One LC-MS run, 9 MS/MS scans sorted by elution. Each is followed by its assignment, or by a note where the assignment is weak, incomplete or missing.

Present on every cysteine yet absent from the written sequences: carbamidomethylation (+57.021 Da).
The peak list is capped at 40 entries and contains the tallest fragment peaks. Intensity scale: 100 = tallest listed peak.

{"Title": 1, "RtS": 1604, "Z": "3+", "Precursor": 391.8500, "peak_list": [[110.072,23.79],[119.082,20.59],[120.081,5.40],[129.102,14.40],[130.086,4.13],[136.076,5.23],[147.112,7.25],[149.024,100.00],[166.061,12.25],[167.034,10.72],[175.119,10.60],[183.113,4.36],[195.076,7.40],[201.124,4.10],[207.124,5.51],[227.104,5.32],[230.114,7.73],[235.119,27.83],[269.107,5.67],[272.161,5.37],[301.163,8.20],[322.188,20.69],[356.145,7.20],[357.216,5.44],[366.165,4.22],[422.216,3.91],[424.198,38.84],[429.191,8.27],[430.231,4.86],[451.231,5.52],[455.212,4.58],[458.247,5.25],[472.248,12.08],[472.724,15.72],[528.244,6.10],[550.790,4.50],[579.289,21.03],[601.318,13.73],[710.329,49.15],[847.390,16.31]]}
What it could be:
* TQPHMQEFR, probability 0.90
PTMs: none
Monoisotopic mass: 1172.5397 Da
From protein: Prolyl 3-hydroxylase 1 (P3H1, Q32P28)
Taxon: Homo sapiens
Order not fixed by the main ion series: T1-Q2
Annotated peaks:
Imm-H 110.072
Imm-F 120.081
y1 175.119
PH-CO internal 207.124
b2 230.114
PH internal 235.119
HM internal 269.107
y2 322.188
y6^2+ 424.198
y3 451.231
y7^2+ 472.724
y8-NH3^2+ 528.244
y4 579.289
y5 710.329
y6 847.390

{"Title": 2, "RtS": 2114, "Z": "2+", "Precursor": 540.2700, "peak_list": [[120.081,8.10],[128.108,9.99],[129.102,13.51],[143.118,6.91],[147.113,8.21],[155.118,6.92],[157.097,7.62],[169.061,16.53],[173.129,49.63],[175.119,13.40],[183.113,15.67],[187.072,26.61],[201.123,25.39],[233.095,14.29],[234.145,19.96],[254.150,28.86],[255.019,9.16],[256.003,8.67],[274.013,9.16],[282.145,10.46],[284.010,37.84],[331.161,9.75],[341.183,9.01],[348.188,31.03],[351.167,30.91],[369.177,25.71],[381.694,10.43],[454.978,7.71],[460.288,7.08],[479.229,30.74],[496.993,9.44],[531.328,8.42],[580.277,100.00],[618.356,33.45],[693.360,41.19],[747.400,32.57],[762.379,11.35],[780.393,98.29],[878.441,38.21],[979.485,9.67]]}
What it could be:
* EGISLTMNSK, probability 0.90
PTMs: none
Monoisotopic mass: 1078.5329 Da
From protein: Prolyl 3-hydroxylase 1 (P3H1, Q32P28)
Taxon: Homo sapiens
Order not fixed by the main ion series: E1-G2
Annotated peaks:
y1-H2O 129.102
y1 147.113
b2-H2O 169.061
IS-CO internal 173.129
IS-H2O internal 183.113
b2 187.072
IS internal 201.123
TM internal 233.095
y2 234.145
b3-H2O 282.145
y3-NH3 331.161
y3 348.188
b4-H2O 369.177
y7-H2O^2+ 381.694
y4 479.229
y5 580.277
y6 693.360
y7-H2O 762.379
y7 780.393

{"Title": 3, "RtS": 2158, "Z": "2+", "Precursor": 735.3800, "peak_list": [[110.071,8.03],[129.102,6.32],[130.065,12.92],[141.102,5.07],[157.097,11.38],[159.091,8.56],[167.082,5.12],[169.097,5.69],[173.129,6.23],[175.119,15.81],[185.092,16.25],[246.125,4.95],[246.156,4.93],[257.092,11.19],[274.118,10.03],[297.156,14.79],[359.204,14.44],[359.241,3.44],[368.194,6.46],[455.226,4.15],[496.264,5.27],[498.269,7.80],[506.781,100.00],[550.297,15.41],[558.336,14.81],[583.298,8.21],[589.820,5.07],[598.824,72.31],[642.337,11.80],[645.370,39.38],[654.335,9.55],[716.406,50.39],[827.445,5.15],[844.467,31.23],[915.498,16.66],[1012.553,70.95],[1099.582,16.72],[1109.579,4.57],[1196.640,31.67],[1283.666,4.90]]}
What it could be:
* WSPSPAQASGAAALR, probability 0.99
PTMs: none
Monoisotopic mass: 1468.7423 Da
From protein: Prolyl 3-hydroxylase 1 (P3H1, Q32P28)
Taxon: Homo sapiens
Order not fixed by the main ion series: G10-A12, A13-L14
Annotated peaks:
PA-CO internal 141.102
SP-CO internal 157.097
Imm-W 159.091
SP-H2O internal 167.082
PA internal 169.097
y1 175.119
SP internal 185.092
a2 246.125
b2 274.118
PAQ internal 297.156
y3 359.241
PAQA internal 368.194
PAQAS internal 455.226
y11-NH3^2+ 498.269
y11^2+ 506.781
y12^2+ 550.297
y6 558.336
y13-H2O^2+ 589.820
y13^2+ 598.824
y14^2+ 642.337
y7 645.370
y8 716.406
y9-NH3 827.445
y9 844.467
y10 915.498
y11 1012.553
y12 1099.582
y13 1196.640
y14 1283.666

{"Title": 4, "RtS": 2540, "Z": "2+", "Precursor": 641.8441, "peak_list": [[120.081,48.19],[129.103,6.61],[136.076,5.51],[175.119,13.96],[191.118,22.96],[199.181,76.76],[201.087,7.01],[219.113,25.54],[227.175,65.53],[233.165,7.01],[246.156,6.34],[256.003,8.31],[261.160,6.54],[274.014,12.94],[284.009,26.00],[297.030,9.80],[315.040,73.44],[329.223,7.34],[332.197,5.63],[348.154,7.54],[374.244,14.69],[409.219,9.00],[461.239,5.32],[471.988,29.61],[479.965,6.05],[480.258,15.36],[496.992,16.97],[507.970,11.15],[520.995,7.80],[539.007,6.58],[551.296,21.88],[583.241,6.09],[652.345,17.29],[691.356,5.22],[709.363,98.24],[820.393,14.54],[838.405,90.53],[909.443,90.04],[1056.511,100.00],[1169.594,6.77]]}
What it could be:
* LLFAEGTAAYAR, probability 0.99
PTMs: none
Monoisotopic mass: 1281.6717 Da
From protein: Prolyl 3-hydroxylase 1 (P3H1, Q32P28)
Taxon: Homo sapiens
Order not fixed by the main ion series: none
Annotated peaks:
Imm-F 120.081
Imm-Y 136.076
y1 175.119
FA-CO internal 191.118
a2 199.181
AE internal 201.087
FA internal 219.113
b2 227.175
LF-CO internal 233.165
y2 246.156
LF internal 261.160
LFA internal 332.197
FAE internal 348.154
b3 374.244
y3 409.219
LFAE internal 461.239
y4 480.258
y5 551.296
y6 652.345
y7-H2O 691.356
y7 709.363
y8-H2O 820.393
y8 838.405
y9 909.443
y10 1056.511
y11 1169.594

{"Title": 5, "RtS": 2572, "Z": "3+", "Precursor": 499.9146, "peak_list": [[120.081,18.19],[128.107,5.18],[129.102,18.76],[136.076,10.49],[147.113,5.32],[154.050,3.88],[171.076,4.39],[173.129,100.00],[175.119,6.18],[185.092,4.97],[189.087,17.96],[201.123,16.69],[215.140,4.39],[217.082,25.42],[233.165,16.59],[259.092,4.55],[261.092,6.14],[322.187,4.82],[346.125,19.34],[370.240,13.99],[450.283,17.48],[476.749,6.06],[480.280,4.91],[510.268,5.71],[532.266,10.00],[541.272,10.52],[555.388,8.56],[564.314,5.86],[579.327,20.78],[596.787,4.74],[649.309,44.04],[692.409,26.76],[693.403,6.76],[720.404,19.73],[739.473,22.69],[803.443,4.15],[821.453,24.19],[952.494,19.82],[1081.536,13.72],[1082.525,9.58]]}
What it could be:
* SLSEEMELEFRK, probability 0.99
PTMs: none
Monoisotopic mass: 1496.7181 Da
From protein: Prolyl 3-hydroxylase 1 (P3H1, Q32P28)
Taxon: Homo sapiens
Order not fixed by the main ion series: S1-L2, S3-E4, F10-R11
Annotated peaks:
Imm-F 120.081
y1-H2O 129.102
y1 147.113
a2 173.129
SE-CO internal 189.087
b2 201.123
SE internal 217.082
EE internal 259.092
EM internal 261.092
SEE internal 346.125
y3 450.283
y7^2+ 476.749
y8-H2O^2+ 532.266
y8^2+ 541.272
y4 579.327
y9-H2O^2+ 596.787
y10^2+ 649.309
y5 692.409
y6-H2O 803.443
y6 821.453
y7 952.494
y8 1081.536

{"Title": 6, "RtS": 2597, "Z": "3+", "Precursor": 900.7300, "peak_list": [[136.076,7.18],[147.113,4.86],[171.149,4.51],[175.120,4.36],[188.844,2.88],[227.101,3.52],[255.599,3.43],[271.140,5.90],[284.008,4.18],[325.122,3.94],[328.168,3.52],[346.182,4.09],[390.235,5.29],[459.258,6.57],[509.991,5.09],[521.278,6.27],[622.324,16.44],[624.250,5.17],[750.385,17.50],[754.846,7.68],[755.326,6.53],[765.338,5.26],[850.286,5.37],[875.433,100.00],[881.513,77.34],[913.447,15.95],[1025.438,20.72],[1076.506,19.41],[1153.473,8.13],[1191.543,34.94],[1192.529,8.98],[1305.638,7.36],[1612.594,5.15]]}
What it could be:
* VGNPEHMEMQQ(deam)NLDYYQTMSGVK, probability 0.50
* VGNPEHMEMQQN(deam)LDYYQTMSGVK, probability 0.40
* VGNPEHMEMQ(deam)QNLDYYQTMSGVK, probability 0.05
From protein: Prolyl 3-hydroxylase 1 (P3H1, Q32P28)
Taxon: Homo sapiens
Annotated peaks (top candidate):
Imm-Y 136.076
y1 147.113
b3 271.140
y4 390.235
y5 521.278
y6 622.324
PEHME internal 624.250
y7 750.385
b13^2+ 755.326
b7 765.338
y8 913.447
b9 1025.438
y9 1076.506
b10 1153.473
y10 1191.543

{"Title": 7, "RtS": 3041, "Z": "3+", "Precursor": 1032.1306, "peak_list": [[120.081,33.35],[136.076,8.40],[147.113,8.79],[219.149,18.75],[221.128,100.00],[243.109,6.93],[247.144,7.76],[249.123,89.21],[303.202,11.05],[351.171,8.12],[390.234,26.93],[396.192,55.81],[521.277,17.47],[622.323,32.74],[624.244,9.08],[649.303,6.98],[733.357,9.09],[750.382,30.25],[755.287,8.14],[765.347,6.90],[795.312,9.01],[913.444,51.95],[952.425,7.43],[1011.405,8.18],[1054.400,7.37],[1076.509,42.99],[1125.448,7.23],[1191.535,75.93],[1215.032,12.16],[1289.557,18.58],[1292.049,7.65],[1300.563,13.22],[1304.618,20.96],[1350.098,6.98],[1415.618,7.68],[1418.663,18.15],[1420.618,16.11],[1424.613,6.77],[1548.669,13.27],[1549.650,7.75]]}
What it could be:
* TFFVGNPEHMEMQQNLDYYQTMSGVK, probability 0.99
PTMs: none
Monoisotopic mass: 3093.3671 Da
From protein: Prolyl 3-hydroxylase 1 (P3H1, Q32P28)
Taxon: Homo sapiens
Order not fixed by the main ion series: T1-F2, G5-N6, P7-E11, M12-Q13, G24-V25
Annotated peaks:
Imm-F 120.081
Imm-Y 136.076
y1 147.113
FV-CO internal 219.149
a2 221.128
QN internal 243.109
FV internal 247.144
b2 249.123
y3 303.202
y4 390.234
b3 396.192
y5 521.277
y6 622.323
PEHME internal 624.244
b6-NH3 649.303
y7-NH3 733.357
y7 750.382
PEHMEM internal 755.287
y13-NH3^2+ 765.347
y8 913.444
b16^2+ 952.425
y9 1076.509
y10 1191.535
y20^2+ 1215.032
b11 1289.557
y22-NH3^2+ 1292.049
y22^2+ 1300.563
y11 1304.618
y23^2+ 1350.098
y12 1418.663
b13 1548.669

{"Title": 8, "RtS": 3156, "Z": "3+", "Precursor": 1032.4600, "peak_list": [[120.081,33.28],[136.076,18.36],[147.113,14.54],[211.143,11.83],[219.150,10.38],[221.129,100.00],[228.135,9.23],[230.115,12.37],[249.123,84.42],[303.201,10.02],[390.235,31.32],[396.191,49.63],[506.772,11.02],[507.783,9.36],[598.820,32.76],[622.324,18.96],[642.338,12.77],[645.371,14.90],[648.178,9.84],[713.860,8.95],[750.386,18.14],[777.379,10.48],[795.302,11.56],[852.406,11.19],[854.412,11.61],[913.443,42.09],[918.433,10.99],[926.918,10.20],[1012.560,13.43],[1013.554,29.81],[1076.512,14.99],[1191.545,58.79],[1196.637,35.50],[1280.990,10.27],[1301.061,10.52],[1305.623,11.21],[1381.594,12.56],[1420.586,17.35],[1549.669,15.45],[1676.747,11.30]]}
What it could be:
* TFFVGNPEHMEMQ(deam)QNLDYYQTMSGVK, probability 0.50
* TFFVGNPEHMEMQQN(deam)LDYYQTMSGVK, probability 0.20
* TFFVGNPEHMEMQQ(deam)NLDYYQTMSGVK, probability 0.15
* TFFVGN(deam)PEHMEMQQNLDYYQTMSGVK, probability 0.10
From protein: Prolyl 3-hydroxylase 1 (P3H1, Q32P28)
Taxon: Homo sapiens
Annotated peaks (top candidate):
Imm-F 120.081
Imm-Y 136.076
y1 147.113
a2 221.129
NL internal 228.135
QT internal 230.115
b2 249.123
y3 303.201
y4 390.235
b3 396.191
y6 622.324
y7 750.386
y8 913.443
y9 1076.512
y10 1191.545
y22^2+ 1301.061
b12 1420.586
b13 1549.669

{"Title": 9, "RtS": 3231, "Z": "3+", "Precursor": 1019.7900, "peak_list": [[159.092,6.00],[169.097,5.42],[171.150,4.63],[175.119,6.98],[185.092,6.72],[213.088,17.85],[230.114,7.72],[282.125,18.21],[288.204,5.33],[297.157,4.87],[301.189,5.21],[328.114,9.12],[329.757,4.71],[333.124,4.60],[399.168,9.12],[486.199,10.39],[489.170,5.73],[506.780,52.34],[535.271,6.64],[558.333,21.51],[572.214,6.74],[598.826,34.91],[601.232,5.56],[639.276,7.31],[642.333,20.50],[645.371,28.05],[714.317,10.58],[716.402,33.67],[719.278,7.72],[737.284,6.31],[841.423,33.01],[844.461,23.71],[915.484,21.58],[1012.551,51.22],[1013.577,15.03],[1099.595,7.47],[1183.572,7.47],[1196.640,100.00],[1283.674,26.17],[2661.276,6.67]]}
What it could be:
* (carb)-QCAADFPWELDPDWSPSPAQASGAAALR, probability 0.90
PTMs: carbamylation on the N-terminus
Monoisotopic mass: 3056.3723 Da
From protein: Prolyl 3-hydroxylase 1 (P3H1, Q32P28)
Taxon: Homo sapiens
Order not fixed by the main ion series: Q1-D11, P12-W14, G23-A26
Annotated peaks:
Imm-W 159.092
PA internal 169.097
y1 175.119
SP internal 185.092
DP internal 213.088
y2 288.204
PAQ internal 297.157
DPD internal 328.114
PDW internal 399.168
PDWS internal 486.199
y11^2+ 506.780
y6 558.333
y13^2+ 598.826
y14^2+ 642.333
y7 645.371
y8 716.402
y17^2+ 841.423
y9 844.461
y10 915.484
y11 1012.551
y12 1099.595
y13 1196.640
y14 1283.674

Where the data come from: This sample is of Homo sapiens origin. Fragmentation used: HCD.